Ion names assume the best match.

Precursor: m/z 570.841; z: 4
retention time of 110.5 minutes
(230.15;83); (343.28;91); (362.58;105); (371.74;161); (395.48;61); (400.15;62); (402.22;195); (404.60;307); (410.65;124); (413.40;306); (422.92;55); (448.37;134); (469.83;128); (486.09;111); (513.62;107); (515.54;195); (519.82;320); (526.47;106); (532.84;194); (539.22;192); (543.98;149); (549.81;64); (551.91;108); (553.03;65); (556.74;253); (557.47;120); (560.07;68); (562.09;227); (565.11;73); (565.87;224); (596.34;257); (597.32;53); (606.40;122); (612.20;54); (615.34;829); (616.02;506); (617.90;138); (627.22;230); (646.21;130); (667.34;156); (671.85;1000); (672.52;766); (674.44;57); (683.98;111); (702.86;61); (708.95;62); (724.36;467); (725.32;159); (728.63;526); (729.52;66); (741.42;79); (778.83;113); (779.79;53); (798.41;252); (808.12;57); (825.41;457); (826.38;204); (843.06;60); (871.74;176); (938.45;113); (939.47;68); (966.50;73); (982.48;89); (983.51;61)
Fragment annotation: 402.22 y4, 539.22 y5, 596.34 y6, 667.34 y7, 724.36 y8, 825.41 y9, 413.40 y9^2, 938.45 y10, 469.83 y10^2, 526.47 y11^2, 674.44 b2, 422.92 b4^2, 515.54 b6^2, 565.87 b7^2, 615.34 b8^2, 671.85 b9^2, 728.63 b10^2, 778.83 b11^2, 843.06 b13^2, 871.74 b14^2, 683.98 b17^3, 597.32 y6 M+1, 725.32 y8 M+1, 826.38 y9 M+1, 939.47 y10 M+1
Sequence: [TMT6plex]-K[TMT6plex]SVAGQTVLITGAGHGIGR
Estimated probability: 99%
Runners-up: n/a
Bond coverage: 13 of 18
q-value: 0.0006
Source protein: 17-beta-hydroxysteroid dehydrogenase 13 (Hsd17b13, Q5M875)
Location: 32-50
Protein's organism: Rattus norvegicus
Residues the ladder does not order: K1-S2, V3-A4, G5-Q6, G16-I17, G18-R19

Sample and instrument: Origin (species): Rattus norvegicus. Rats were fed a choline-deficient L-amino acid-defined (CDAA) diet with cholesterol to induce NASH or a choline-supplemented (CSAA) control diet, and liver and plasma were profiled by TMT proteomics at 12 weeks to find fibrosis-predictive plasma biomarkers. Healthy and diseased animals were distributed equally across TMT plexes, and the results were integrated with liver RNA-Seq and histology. Conditions of this sample: strain: Han Wistar (RjHan:WI); time: 12 weeks on diet; diet: CDAA and CSAA animals mixed in one TMT plex. Proteolytic enzyme: trypsin. Setup: Orbitrap Fusion Lumos, CID. Fragment masses are of low resolution, good to about 0.5 m/z.